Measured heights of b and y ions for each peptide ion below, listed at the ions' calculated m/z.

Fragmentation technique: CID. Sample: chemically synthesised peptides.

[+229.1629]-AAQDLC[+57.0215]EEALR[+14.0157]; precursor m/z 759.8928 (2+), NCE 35
<pre>
301.2073: 18 b1;
302.2187: 3 y2;
372.2444: 14 b2;
373.2558: 19 y3;
500.3030: 18 b3;
502.2984: 21 y4;
574.2742: 3 y9²⁺;
615.3300: 100 b4;
631.3409: 5 y5;
728.4140: 54 b5;
791.3716: 7 y6;
888.4446: 18 b6;
904.4557: 78 y7;
1017.4872: 21 b7;
1019.4826: 19 y8;
1146.5299: 23 b8;
1147.5413: 32 y9;
1217.5670: 21 b9;
1218.5784: 39 y10;
1330.6510: 22 b10
</pre>

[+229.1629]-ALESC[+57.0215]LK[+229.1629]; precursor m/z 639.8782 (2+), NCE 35
<pre>
301.2073: 50 b1;
376.2757: 44 y1;
414.2914: 39 b2;
489.3598: 29 y2;
543.3340: 89 b3;
630.3660: 57 b4;
649.3904: 21 y3;
736.4225: 100 y4;
790.3967: 24 b5;
865.4651: 59 y5;
903.4807: 26 b6;
978.5491: 64 y6
</pre>

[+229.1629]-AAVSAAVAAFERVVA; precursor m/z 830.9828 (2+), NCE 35
<pre>
301.2073: 16 b1;
372.2444: 29 b2;
444.2929: 13 y4;
471.3128: 32 b3;
558.3448: 19 b4;
573.3355: 4 y5;
629.3820: 19 b5;
687.3906: 44 b12²⁺;
700.4191: 44 b6;
720.4039: 10 y6;
736.9248: 38 b13²⁺;
786.4590: 100 b14²⁺;
791.4410: 16 y7;
799.4875: 37 b7;
862.4781: 27 y8;
870.5247: 25 b8;
941.5618: 24 b9;
961.5466: 20 y9;
1032.5836: 26 y10;
1088.6301: 6 b10;
1103.6207: 22 y11;
1190.6528: 55 y12;
1217.6727: 9 b11;
1289.7212: 20 y13;
1360.7583: 24 y14
</pre>

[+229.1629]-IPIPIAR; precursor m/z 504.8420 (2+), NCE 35
<pre>
175.1190: 5 y1;
343.2543: 49 b1;
440.3070: 1 b2;
456.2929: 3 y4;
553.3911: 13 b3;
666.4297: 100 y6;
763.5280: 7 b5;
834.5651: 9 b6
</pre>

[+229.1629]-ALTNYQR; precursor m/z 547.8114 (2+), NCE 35
<pre>
175.1190: 30 y1;
301.2073: 38 b1;
303.1775: 8 y2;
397.7114: 2 y6²⁺;
414.2914: 50 b2;
466.2408: 10 y3;
515.3391: 48 b3;
580.2838: 12 y4;
629.3820: 100 b4;
681.3315: 32 y5;
792.4453: 70 b5;
794.4155: 58 y6;
920.5039: 70 b6
</pre>

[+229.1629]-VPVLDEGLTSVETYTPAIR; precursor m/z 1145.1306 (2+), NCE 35
<pre>
329.2386: 14 b1;
426.2914: 3 b2;
456.2929: 12 y4;
525.3598: 8 b3;
557.3406: 8 y5;
638.4438: 9 b4;
720.4039: 7 y6;
753.4708: 48 b5;
821.4516: 32 y7;
882.5134: 14 b6;
932.4885: 3 y17²⁺;
939.5349: 9 b7;
950.4942: 23 y8;
981.0150: 10 y18²⁺;
1049.5626: 11 y9;
1052.6189: 13 b8;
1153.6666: 4 b9;
1237.6423: 35 y11;
1240.6986: 3 b10;
1339.7671: 4 b11;
1350.7263: 7 y12;
1407.7478: 33 y13;
1468.8097: 12 b12;
1536.7904: 57 y14;
1569.8573: 2 b13;
1651.8174: 19 y15;
1732.9207: 3 b14;
1764.9014: 11 y16;
1833.9684: 5 b15;
1863.9698: 2 y17;
1961.0226: 100 y18
</pre>

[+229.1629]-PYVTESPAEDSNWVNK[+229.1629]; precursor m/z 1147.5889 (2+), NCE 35
<pre>
376.2757: 8 y1;
490.2863: 52 b2;
589.3871: 58 y3;
646.3276: 7 y9²⁺;
690.4024: 28 b4;
775.4664: 16 y4;
802.8914: 1 y12²⁺;
819.4450: 76 b5;
853.4152: 2 y13²⁺;
889.5093: 10 y5;
906.4770: 82 b6;
976.5413: 100 y6;
1003.5298: 3 b7;
1074.5669: 14 b8;
1091.5682: 25 y7;
1203.6095: 24 b9;
1220.6108: 10 y8;
1291.6479: 6 y9;
1318.6365: 69 b10;
1388.7008: 86 y10;
1405.6685: 4 b11;
1475.7328: 65 y11;
1519.7114: 12 b12;
1604.7754: 15 y12;
1705.8231: 50 y13;
1804.8915: 23 y14;
1918.9021: 7 b15;
1967.9548: 2 y15
</pre>

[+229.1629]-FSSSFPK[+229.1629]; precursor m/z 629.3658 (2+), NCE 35
<pre>
376.2757: 18 y1;
377.2386: 24 b1;
464.2707: 16 b2;
473.3285: 100 y2;
551.3027: 20 b3;
638.3347: 24 b4;
707.4290: 19 y4;
785.4031: 54 b5;
794.4610: 23 y5;
881.4930: 57 y6;
882.4559: 6 b6
</pre>

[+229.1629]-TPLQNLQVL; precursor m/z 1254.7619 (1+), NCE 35
<pre>
541.3547: 5 b3;
669.4133: 11 b4;
783.4562: 23 b5;
896.5403: 33 b6;
924.5513: 22 y8;
1024.5989: 77 b7;
1123.6672: 100 b8
</pre>

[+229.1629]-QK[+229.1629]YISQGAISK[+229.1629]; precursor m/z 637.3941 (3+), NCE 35
<pre>
188.6415: 3 y1²⁺;
288.6996: 3 y3²⁺;
358.2288: 17 b1;
376.2757: 22 y1;
416.7581: 4 y6²⁺;
439.7787: 44 b3²⁺;
460.2741: 18 y7²⁺;
463.3078: 58 y2;
496.3207: 67 b4²⁺;
516.8162: 8 y8²⁺;
539.8367: 33 b5²⁺;
576.3918: 47 y3;
598.3478: 15 y9²⁺;
603.8660: 93 b6²⁺;
647.4290: 15 y4;
667.8953: 40 b8²⁺;
704.4504: 49 y5;
715.4867: 8 b2;
724.4373: 42 b9²⁺;
767.9533: 8 b10²⁺;
776.9768: 25 y10²⁺;
832.5090: 25 y6;
878.5500: 100 b3;
919.5410: 26 y7;
991.6341: 6 b4;
1032.6251: 1 y8;
1195.6884: 4 y9;
1334.7832: 1 b8
</pre>

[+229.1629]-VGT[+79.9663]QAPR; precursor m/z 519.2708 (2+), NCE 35
<pre>
175.1190: 16 y1;
272.1717: 92 y2;
326.6443: 2 y5²⁺;
329.2386: 6 b1;
343.2088: 18 y3;
355.1551: 1 y6²⁺;
386.2601: 5 b2;
567.2741: 9 b3;
695.3327: 7 b4;
709.3029: 5 y6;
766.3698: 100 b5;
863.4225: 8 b6
</pre>

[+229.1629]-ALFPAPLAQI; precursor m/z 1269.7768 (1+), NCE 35
<pre>
414.2914: 24 b2;
541.3344: 31 y5;
561.3598: 88 b3;
612.3715: 2 y6;
658.4125: 13 b4;
709.4243: 51 y7;
729.4497: 100 b5;
826.5024: 3 b6;
856.4927: 33 y8;
939.5865: 58 b7;
969.5768: 10 y9;
1010.6236: 67 b8;
1138.6823: 83 b9
</pre>

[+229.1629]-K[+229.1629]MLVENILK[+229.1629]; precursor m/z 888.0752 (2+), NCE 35
<pre>
376.2757: 68 y1;
465.8142: 1 b4²⁺;
489.3598: 53 y2;
530.3354: 6 b5²⁺;
587.4281: 100 b1;
602.4438: 18 y3;
643.8990: 28 b7²⁺;
700.4410: 15 b8²⁺;
716.4868: 67 y4;
718.4686: 40 b2;
831.5527: 73 b3;
845.5294: 38 y5;
930.6211: 46 b4;
944.5978: 41 y6;
1057.6819: 32 y7;
1059.6637: 58 b5;
1173.7065: 43 b6;
1188.7223: 58 y8;
1286.7906: 44 b7;
1399.8748: 68 b8
</pre>

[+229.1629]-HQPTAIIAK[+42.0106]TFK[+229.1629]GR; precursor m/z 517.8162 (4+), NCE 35
<pre>
175.1190: 1 y1;
184.1182: 1 b1²⁺;
248.1475: 17 b2²⁺;
295.2028: 1 y3²⁺;
296.6739: 3 b3²⁺;
347.1977: 22 b4²⁺;
360.2239: 8 y7³⁺;
367.2291: 30 b1;
368.7370: 7 y4²⁺;
382.7163: 26 b5²⁺;
397.9185: 11 y8³⁺;
411.2502: 2 b9³⁺;
419.2608: 9 y5²⁺;
435.6133: 6 y9³⁺;
439.2583: 20 b6²⁺;
444.9327: 1 b10³⁺;
459.2923: 2 y10³⁺;
493.9556: 4 b11³⁺;
495.2877: 53 b2;
504.3136: 25 y6²⁺;
525.3257: 11 y12³⁺;
531.3189: 5 b8²⁺;
539.8322: 48 y7²⁺;
589.3983: 1 y3;
592.3405: 2 b3;
596.3742: 81 y8²⁺;
613.0415: 1 b12³⁺;
616.3716: 3 b9²⁺;
632.0487: 3 b13³⁺;
652.9162: 76 y9²⁺;
666.8955: 2 b10²⁺;
688.4348: 100 y10²⁺;
693.3881: 3 b4;
738.9586: 23 y11²⁺;
740.4297: 5 b11²⁺;
764.4252: 6 b5;
787.4850: 31 y12²⁺;
877.5093: 4 b6
</pre>